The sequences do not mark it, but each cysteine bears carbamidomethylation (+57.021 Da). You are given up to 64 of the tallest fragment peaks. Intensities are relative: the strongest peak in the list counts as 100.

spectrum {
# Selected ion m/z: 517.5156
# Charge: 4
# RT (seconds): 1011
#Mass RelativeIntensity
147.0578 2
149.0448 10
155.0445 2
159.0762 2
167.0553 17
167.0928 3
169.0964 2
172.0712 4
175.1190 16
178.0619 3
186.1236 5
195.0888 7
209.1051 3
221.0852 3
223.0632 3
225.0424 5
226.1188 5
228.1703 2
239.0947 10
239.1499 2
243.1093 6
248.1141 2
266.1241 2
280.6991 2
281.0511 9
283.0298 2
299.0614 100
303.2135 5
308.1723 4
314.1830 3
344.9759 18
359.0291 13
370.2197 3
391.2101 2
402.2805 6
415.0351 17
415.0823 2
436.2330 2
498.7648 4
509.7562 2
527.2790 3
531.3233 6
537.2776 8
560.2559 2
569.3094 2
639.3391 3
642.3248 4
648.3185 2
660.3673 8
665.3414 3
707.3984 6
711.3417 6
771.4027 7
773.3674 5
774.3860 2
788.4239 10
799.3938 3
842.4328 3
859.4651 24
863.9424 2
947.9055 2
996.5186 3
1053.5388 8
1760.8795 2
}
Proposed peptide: AGNVKDGMQLGHAQEEVKR [99%]
Mods: none
Explained intensity: 31%
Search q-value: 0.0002
From protein: Uncharacterized protein (RRG08_050156, A0AAE1ADZ3)
Position in protein: 165-183
Measured neutral mass: 2066.033 Da
Labelled peaks:
  859.4651 y7
  175.1190 y1
  788.4239 y6
  1053.5388 y9
  660.3673 y5
  771.4027 y6-NH3
  402.2805 y3
  531.3233 y4
  243.1093 b3
  303.2135 y2
  773.3674 b8
  642.3248 b7
  498.7648 y8++
  308.1723 internal-LGH
  799.3938 y14++
  639.3391 y11-NH3++
  527.2790 y9++
  996.5186 y8
  842.4328 y7-NH3
  436.2330 internal-QLGH
  266.1241 internal-GHA

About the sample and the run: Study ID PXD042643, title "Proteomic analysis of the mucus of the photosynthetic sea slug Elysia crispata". Species sampled: Elysia crispata. The proteins had been digested by trypsin. These are HCD spectra acquired on Q Exactive.